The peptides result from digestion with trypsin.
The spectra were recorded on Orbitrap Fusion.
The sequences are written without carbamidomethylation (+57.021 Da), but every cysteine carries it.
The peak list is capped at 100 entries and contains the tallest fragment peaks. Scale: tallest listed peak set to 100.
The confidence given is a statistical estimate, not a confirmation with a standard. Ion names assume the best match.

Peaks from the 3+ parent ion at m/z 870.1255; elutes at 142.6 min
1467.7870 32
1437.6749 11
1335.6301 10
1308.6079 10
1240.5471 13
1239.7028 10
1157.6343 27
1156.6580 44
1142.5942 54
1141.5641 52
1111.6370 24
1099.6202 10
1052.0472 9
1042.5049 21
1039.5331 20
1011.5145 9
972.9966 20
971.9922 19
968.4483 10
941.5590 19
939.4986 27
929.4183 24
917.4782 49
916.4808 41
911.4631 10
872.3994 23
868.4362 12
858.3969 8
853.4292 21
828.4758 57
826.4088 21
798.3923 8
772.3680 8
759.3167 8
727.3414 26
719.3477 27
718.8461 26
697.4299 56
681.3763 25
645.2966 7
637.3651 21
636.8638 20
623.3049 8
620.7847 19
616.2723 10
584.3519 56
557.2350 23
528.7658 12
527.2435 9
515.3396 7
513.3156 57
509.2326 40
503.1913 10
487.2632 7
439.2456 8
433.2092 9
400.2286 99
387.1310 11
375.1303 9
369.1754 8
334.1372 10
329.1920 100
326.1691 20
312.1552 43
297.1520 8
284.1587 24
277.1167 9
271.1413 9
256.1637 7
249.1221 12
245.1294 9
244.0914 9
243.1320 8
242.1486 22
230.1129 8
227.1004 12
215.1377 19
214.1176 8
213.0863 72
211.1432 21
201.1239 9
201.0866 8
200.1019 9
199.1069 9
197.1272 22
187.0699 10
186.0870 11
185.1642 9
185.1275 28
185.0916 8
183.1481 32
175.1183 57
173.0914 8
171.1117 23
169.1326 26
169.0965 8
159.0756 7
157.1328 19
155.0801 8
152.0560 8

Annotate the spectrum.
| m/z | ion |
|---|---|
| 329.1920 | y3 |
| 400.2286 | y4 |
| 513.3156 | y5 |
| 175.1183 | y1 |
| 828.4758 | y8 |
| 584.3519 | y6 |
| 697.4299 | y7 |
| 1141.5641 | b11 |
| 1156.6580 | y12 |
| 312.1552 | int. VPD |
| 1467.7870 | y15 |
| 185.1275 | b2 |
| 929.4183 | b9 |
| 557.2350 | int. PECGI |
| 872.3994 | b8 |
| 1042.5049 | b10 |
| 157.1328 | a2 |
| 941.5590 | y9 |
| 387.1310 | int. PEC |
| 1099.6202 | y11 |
| 1335.6301 | b13-H2O |
| 527.2435 | int. PDVGGT |
| 369.1754 | int. PDVG |
| 214.1176 | int. VGG |
| 759.3167 | b7 |
| 256.1637 | int. ALA |

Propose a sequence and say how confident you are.
IAMPECGIGLVPDVGGTLMLALAPGR - 99%